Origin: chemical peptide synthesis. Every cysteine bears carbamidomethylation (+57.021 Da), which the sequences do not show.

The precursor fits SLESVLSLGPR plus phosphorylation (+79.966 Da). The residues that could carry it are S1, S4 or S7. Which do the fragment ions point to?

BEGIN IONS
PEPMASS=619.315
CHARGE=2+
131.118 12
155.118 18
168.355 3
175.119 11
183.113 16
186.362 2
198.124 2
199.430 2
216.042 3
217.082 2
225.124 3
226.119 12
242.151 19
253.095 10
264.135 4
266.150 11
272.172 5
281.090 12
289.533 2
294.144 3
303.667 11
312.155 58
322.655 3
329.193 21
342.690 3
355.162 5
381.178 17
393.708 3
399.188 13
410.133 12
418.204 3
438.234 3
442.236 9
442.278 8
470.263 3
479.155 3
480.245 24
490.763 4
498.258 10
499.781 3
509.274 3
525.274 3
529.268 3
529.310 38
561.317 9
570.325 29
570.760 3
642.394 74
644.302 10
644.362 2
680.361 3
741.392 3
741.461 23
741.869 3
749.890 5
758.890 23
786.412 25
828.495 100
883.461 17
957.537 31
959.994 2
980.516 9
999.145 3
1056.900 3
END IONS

Ion(s) b2 at 281.090, y8 at 828.495 and y9 at 957.537: match for S1, no match for S4. The site that agrees with y5 at 529.310, y6 at 642.394 and y8 at 828.495 is S1 and not S7. So it is S1: S(ph)LESVLSLGPR.

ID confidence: 99%
Ions assigned: 828.50 is y8 | 642.39 is y6 | 312.16 is b3-H3PO4 | 529.31 is y5 | 957.54 is y9 | 570.33 is prec-H3PO4²⁺ | 741.46 is y7 | 329.19 is y3 | 183.11 is b2-H3PO4 | 399.19 is b4-H3PO4 | 281.09 is b2 | 410.13 is b3 | 175.12 is y1 | 253.10 is a2 | 498.26 is b5-H3PO4 | 442.28 is y4 | 272.17 is y2 | 470.26 is y9-H2O²⁺ | 479.16 is b4-H2O | 217.08 is internal ES